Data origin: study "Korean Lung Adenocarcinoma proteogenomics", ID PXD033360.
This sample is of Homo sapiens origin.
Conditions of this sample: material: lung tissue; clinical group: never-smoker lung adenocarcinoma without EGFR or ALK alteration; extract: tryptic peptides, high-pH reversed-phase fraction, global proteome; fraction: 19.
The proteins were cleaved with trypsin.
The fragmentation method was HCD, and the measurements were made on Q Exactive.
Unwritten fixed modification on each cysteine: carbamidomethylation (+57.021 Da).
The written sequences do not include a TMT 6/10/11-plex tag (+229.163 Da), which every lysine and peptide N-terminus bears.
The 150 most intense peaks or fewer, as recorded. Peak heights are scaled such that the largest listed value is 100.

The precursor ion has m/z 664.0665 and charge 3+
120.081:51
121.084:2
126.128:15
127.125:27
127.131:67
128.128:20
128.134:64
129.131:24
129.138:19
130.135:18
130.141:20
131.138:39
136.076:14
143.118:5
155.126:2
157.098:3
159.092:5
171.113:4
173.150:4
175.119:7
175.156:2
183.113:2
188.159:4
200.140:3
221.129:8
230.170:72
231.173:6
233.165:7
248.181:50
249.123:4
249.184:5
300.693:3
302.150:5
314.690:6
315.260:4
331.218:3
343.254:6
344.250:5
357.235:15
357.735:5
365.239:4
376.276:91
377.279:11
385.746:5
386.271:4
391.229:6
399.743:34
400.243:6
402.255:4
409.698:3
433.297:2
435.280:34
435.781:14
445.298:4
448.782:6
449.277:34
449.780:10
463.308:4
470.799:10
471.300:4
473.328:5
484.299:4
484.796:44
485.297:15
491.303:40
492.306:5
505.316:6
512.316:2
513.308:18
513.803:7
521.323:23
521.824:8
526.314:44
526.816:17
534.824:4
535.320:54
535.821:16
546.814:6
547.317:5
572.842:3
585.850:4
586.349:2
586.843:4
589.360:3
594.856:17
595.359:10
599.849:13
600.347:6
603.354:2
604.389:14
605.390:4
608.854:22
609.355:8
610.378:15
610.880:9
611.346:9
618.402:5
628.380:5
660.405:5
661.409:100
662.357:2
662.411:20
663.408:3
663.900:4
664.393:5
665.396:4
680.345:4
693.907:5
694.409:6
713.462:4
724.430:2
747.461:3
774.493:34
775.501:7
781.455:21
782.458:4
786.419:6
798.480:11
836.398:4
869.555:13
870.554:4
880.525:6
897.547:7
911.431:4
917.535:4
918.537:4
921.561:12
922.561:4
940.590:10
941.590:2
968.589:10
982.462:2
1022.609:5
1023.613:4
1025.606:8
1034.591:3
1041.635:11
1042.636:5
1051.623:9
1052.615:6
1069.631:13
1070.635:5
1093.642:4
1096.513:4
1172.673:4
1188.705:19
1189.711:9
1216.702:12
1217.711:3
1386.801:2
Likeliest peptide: RQNIGVATFIGLDK (high, 99%)
PTMs: only the fixed ones
Chemical formula: C84[13C]8H154N22[15N]2O24
Theoretical neutral mass: 1989.1777 Da
Error: -0.0 ppm
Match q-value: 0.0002
Protein: Structural maintenance of chromosomes protein 4 (SMC4, Q9NTJ3)
Residues: 660-673
Protein's organism: Homo sapiens
Precursor neutral mass: 1989.178 Da
Residues the ladder does not order: Q2-N3, I4-G5
Fragment assignments: 120.081 (imm. F) | 121.084 (imm. F M+1) | 126.128 (tag reporter) | 127.125 (tag reporter) | 127.131 (tag reporter) | 128.128 (tag reporter) | 128.134 (tag reporter) | 129.131 (tag reporter) | 129.138 (tag reporter) | 130.135 (tag reporter) | 130.141 (tag reporter) | 131.138 (tag reporter) | 143.118 (internal IG-CO) | 157.098 (internal GV) | 171.113 (internal IG) | 221.129 (internal TF-CO) | 230.170 (cleaved tag) | 231.173 (cleaved tag M+1) | 249.123 (internal TF) | 314.690 (b3(2+)) | 376.276 (y1) | 377.279 (y1 M+1) | 386.271 (b1) | 391.229 (b5-NH3(2+)) | 399.743 (b5(2+)) | 400.243 (b5(2+) M+1) | 449.277 (b6(2+)) | 449.780 (b6(2+) M+1) | 484.796 (b7(2+)) | 485.297 (b7(2+) M+1) | 491.303 (y2) | 492.306 (y2 M+1) | 526.314 (b8-H2O(2+)) | 526.816 (b8-H2O(2+) M+1) | 535.320 (b8(2+)) | 535.821 (b8(2+) M+1) | 599.849 (b9-H2O(2+)) | 600.347 (b9-H2O(2+) M+1) | 604.389 (y3) | 605.390 (y3 M+1) | 608.854 (b9(2+)) | 609.355 (b9(2+) M+1) | 611.346 (b3-NH3) | 661.409 (y4) | 662.411 (y4 M+1) | 693.907 (b11(2+)) | 694.409 (b11(2+) M+1) | 724.430 (b4-NH3) | 774.493 (y5) | 775.501 (y5 M+1) | 781.455 (b5-NH3) | 782.458 (b5-NH3 M+1) | 798.480 (b5) | 869.555 (a6) | 870.554 (a6 M+1) | 880.525 (b6-NH3) | 897.547 (b6) | 921.561 (y6) | 922.561 (y6 M+1) | 940.590 (a7) | 941.590 (a7 M+1) | 968.589 (b7) | 1022.609 (y7) | 1023.613 (y7 M+1) | 1041.635 (a8) | 1042.636 (a8 M+1) | 1051.623 (b8-H2O) | 1069.631 (b8) | 1070.635 (b8 M+1) | 1093.642 (y8) | 1188.705 (a9) | 1189.711 (a9 M+1) | 1216.702 (b9) | 1217.711 (b9 M+1) | 1386.801 (b11)